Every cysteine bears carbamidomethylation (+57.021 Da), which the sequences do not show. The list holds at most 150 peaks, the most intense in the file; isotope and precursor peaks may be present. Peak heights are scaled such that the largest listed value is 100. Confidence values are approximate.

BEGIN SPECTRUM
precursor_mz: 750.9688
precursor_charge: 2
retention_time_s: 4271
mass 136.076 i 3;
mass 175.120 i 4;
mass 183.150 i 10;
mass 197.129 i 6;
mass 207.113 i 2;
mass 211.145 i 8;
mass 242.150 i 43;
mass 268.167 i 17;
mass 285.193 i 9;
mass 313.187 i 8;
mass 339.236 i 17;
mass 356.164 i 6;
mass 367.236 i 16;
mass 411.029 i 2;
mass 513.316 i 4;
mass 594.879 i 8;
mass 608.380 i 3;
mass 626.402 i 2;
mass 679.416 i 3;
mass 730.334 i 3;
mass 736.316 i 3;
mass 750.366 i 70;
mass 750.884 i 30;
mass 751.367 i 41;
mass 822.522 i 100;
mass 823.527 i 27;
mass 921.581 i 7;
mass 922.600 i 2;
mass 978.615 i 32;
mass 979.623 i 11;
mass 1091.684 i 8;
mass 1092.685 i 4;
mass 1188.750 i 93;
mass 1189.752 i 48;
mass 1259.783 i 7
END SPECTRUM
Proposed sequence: GALAPLGVPVLGALPR [99%]
Modified residues: none
Theoretical neutral mass: 1499.9188 Da
Cleavages seen: 7 of 15
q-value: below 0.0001
Protein match: Hydrogenobyrinate a,c-diamide synthase (cobB, Q57CK2)
Position in protein: 162-177
Observed mass: 1499.923 Da
Order not shown by the fragments: G1-L3, P5-L6, G7-V8, P9-V10, G12-P15
Labelled peaks:
175.120: y1 +R
513.316: y5
626.402: y6 +L
822.522: y8 +PV
978.615: y10 +GV
1188.750: y12 +PL
594.879: y12++
1259.783: y13 +A
242.150: b3 +GAL
313.187: b4 +A
679.416: b8
285.193: a4
183.150: int. PL-CO
197.129: int. VP
211.145: int. PL
268.167: int. PLG
367.236: int. PLGV
823.527: y8 M+1
979.623: y10 M+1
1189.752: y12 M+1

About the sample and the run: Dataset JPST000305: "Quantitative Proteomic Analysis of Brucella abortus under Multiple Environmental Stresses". Sample organism: Brucella abortus. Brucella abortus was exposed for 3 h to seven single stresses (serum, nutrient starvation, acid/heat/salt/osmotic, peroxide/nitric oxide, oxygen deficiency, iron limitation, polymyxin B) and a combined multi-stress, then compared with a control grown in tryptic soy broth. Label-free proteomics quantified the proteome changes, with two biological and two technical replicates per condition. Conditions of this sample: strain: 104-M; material: cells. The digest was prepared with trypsin. Measurements were performed with Q Exactive as the instrument.